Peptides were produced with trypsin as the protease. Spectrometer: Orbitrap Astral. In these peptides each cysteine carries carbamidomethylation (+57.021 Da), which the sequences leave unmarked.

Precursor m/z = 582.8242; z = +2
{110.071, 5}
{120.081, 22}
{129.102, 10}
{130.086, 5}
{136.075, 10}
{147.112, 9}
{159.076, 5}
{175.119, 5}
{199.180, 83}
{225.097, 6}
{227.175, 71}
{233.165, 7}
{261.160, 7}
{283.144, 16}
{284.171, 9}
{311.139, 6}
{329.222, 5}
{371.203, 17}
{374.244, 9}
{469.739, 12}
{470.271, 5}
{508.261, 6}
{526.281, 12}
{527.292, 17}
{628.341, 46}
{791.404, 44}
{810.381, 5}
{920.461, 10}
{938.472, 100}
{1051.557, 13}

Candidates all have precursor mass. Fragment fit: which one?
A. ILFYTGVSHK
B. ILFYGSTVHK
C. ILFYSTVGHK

Which one? A, ILFYTGVSHK.

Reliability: secure
Identified fragments: 110.071 = imm. H | 120.081 = imm. F | 129.102 = y1-H2O | 130.086 = y1-NH3 | 136.075 = imm. Y | 147.112 = y1 | 159.076 = int TG | 199.180 = a2 | 225.097 = int SH | 227.175 = b2 | 233.165 = int LF-CO | 261.160 = int LF | 283.144 = int FY-CO | 284.171 = y2 | 311.139 = int FY | 371.203 = y3 | 374.244 = b3 | 469.739 = y8²⁺ | 470.271 = y4 | 526.281 = y9²⁺ | 527.292 = y5 | 628.341 = y6 | 791.404 = y7 | 920.461 = y8-H2O | 938.472 = y8 | 1051.557 = y9